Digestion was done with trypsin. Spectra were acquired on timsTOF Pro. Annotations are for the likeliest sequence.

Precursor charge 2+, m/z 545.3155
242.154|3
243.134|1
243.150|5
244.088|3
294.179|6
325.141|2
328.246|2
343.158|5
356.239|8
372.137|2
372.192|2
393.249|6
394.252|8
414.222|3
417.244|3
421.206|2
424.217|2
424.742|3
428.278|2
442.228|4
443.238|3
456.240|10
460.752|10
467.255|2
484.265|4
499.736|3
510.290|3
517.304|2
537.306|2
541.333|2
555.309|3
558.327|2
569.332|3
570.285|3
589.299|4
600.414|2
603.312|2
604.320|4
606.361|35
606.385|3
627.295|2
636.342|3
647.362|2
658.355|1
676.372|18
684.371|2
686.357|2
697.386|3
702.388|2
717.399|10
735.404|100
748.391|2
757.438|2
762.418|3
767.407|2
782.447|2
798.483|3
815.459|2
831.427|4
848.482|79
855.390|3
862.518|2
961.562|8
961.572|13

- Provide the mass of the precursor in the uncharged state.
  A neutral mass of 1088.616 Da follows from (m/z − 1.00728) × 2.

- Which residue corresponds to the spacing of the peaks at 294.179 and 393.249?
  The difference is 99.070, which corresponds to valine (V), residue mass 99.068.

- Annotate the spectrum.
  - 294.18: y2 +FK
- 393.25: y3 +V
- 606.36: y5 +NV
- 735.40: y6 +E
- 848.48: y7 +L
- 424.74: y7²⁺
- 961.57: y8 +L
- 697.39: b7
- 717.40: y6-H2O
- 243.13: int(LE)
- 343.16: int(ENV)
- 442.23: int(ENVV)

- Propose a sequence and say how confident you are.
  1. GALLENVVFK (99%)

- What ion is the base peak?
  The ion at m/z 735.404 is y6, corresponding to the last 6 residues (ENVVFK), charge 1+.

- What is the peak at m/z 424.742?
  At m/z 424.742: y7²⁺, corresponding to the last 7 residues (LENVVFK), charge 2+.